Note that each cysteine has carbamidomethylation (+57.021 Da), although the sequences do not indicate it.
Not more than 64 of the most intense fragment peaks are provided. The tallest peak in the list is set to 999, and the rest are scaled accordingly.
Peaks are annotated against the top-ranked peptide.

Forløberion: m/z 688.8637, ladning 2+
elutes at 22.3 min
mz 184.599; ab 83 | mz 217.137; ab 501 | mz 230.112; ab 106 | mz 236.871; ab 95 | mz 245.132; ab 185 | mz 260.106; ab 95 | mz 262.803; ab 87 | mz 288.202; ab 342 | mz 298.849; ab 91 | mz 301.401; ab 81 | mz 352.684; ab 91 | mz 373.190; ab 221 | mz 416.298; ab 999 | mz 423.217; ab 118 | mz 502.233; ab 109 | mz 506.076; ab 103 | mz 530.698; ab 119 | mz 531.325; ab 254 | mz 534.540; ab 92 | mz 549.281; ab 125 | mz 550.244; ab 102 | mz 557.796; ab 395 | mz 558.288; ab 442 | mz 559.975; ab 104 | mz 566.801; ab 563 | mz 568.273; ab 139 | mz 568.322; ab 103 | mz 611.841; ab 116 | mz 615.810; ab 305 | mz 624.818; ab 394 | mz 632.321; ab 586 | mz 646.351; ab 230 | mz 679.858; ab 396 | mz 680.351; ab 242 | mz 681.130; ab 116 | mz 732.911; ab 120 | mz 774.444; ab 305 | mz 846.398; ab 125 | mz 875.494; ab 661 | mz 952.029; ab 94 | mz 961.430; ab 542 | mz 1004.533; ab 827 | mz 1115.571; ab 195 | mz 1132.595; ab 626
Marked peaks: y3 +LRK (416.298), y4 +D (531.325), y5 +D (646.351), y6 +K (774.444), y7 +T (875.494), y8 +E (1004.533), y9 +Q (1132.595), y9²⁺ (566.801), y10²⁺ +M (632.321), b2 +LM (245.132), b3 +Q (373.190), b4 +E (502.233), b7 +TKD (846.398), b8 +D (961.430), b10²⁺ +LR (615.810), y9-NH3 (1115.571), y9-H2O²⁺ (557.796), y9-NH3²⁺ (558.288), a2 (217.137), prec-H2O²⁺ (679.858), prec-NH3²⁺ (680.351), MQ internal (260.106)
Sequences that fit: {"LMQETKDDLRK": "99%"}
Theoretical neutral mass: 1375.7129 Da
Error: -0.1 ppm
Protein match: Uncharacterized protein (CTHT_0040010, G0S8Q9)
Taxon: Chaetomium thermophilum
Measured neutral mass: 1375.713 Da
Residues whose order the peaks leave open: L9-R10

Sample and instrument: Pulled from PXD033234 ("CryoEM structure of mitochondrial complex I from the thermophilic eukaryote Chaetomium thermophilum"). The sample was sourced from Thermochaetoides thermophila. Proteins were cut into peptides with trypsin. Fragmentation: HCD; instrument: Orbitrap Fusion Lumos.